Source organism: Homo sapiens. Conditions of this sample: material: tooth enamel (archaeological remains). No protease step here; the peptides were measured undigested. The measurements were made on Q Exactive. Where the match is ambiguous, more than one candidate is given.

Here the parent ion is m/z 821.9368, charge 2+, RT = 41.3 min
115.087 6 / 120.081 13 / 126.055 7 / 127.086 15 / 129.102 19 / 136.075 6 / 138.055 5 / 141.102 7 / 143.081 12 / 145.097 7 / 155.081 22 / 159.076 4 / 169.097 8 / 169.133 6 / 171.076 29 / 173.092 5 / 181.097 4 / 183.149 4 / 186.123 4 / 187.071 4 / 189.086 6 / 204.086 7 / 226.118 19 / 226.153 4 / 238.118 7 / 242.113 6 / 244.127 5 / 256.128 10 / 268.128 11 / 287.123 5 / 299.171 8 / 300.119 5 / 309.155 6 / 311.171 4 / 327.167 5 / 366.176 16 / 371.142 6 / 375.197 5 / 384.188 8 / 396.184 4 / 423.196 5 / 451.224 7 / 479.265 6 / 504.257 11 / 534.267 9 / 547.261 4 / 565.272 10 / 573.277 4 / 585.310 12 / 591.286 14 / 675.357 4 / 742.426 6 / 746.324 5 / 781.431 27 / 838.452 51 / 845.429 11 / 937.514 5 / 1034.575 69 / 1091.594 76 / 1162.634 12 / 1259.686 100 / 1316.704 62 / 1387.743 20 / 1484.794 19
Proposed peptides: {"TGPAGPAGPVGPVGARGPAG": 0.99}
Formula: C71H115N23O22 | Bond coverage: 12 of 19 | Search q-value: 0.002 | Protein match: Collagen alpha-1(I) chain (COL1A1, P02452) | Location: 1069-1088
Fragment annotation: 127.086 internal-GP-CO | 141.102 internal-PA-CO | 155.081 internal-GP | 159.076 b2 | 169.097 internal-PA | 226.118 y3-H2O | 238.118 b3-H2O | 244.127 y3 | 256.128 b3 | 299.171 a4 | 309.155 b4-H2O | 311.171 internal-GPVG | 327.167 b4 | 366.176 b5-H2O | 384.188 b5 | 534.267 b7-H2O | 585.310 y7 | 591.286 b8-H2O | 781.431 y9 | 838.452 y10 | 937.514 y11 | 1034.575 y12 | 1091.594 y13 | 1162.634 y14 | 1259.686 y15 | 1316.704 y16 | 1387.743 y17 | 1484.794 y18